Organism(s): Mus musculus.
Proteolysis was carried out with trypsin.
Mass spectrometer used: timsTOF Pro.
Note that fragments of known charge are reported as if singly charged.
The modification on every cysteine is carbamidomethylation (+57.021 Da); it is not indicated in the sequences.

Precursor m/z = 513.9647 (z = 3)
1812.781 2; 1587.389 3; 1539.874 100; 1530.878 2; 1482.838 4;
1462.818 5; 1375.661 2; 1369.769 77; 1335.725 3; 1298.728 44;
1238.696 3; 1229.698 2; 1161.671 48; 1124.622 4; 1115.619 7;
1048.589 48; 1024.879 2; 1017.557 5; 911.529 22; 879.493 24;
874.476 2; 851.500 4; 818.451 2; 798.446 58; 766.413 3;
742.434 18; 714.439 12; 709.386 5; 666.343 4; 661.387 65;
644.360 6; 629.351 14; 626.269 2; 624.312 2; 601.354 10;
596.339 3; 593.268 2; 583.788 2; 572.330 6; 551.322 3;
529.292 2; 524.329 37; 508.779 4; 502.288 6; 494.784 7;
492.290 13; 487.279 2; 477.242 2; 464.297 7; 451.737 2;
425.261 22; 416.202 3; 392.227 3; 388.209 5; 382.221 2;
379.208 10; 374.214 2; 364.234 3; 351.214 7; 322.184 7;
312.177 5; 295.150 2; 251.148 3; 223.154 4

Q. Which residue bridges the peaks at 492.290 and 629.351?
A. A difference of 137.061 is observed; it matches histidine (H), residue mass 137.059.

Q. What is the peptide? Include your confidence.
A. GLAHLHIHHVIHR [99%]

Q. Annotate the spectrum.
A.
312.177	y2
425.261	y3
524.329	y4
661.387	y5
798.446	y6
911.529	y7
1048.589	y8
1161.671	y9
1298.728	y10
1369.769	y11
1482.838	y12
379.208	b4
492.290	b5
629.351	b6
742.434	b7
879.493	b8
508.779	b9 2+
1115.619	b10
295.150	y2-NH3
644.360	y5-NH3
351.214	a4
464.297	a5
601.354	a6
714.439	a7
851.500	a8
1539.874	prec
223.154	internal-HL-CO
251.148	internal-HL
322.184	internal-LAH
364.234	internal-LHI
388.209	internal-HLH
487.279	internal-IHHV

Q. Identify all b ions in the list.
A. b4, b5, b6, b7, b8, b9 and b10.

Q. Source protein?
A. Mitogen-activated protein kinase kinase kinase kinase 4 (Map4k4, P97820), residues 139 to 151; number of other genes with the same peptide: 1.

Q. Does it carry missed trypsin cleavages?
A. Count: 0.